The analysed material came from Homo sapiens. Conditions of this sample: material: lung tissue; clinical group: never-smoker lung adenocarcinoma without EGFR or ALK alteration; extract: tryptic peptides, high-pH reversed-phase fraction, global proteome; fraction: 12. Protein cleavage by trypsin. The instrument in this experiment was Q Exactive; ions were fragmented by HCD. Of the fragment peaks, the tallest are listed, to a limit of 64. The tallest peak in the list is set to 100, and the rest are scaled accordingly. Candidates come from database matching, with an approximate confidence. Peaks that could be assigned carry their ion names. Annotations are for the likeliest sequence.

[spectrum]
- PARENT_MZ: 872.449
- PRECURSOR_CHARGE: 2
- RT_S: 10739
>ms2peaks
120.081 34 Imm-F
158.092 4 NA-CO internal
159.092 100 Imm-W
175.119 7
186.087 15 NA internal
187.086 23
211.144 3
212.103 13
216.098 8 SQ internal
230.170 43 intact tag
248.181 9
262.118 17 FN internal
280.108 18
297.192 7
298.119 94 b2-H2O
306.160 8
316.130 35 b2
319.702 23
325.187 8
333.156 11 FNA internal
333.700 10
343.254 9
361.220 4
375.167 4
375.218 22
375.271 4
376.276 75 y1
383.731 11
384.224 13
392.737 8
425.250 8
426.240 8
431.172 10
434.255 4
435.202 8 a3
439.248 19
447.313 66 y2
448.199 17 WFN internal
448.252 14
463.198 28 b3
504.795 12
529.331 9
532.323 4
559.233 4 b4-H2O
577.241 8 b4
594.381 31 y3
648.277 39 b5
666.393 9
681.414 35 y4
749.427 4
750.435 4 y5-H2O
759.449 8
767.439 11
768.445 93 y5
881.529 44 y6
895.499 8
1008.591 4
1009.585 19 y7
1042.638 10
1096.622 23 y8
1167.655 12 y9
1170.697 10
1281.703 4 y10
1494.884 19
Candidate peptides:
- (ac)-SWFNASQLSSFAK(tmt): 0.99
Calculated mass: 1742.8831 Da | Protein match: TATA element modulatory factor (TMF1, P82094) | Location: 2-14 | Taxon: Homo sapiens | Observed mass: 1742.883 Da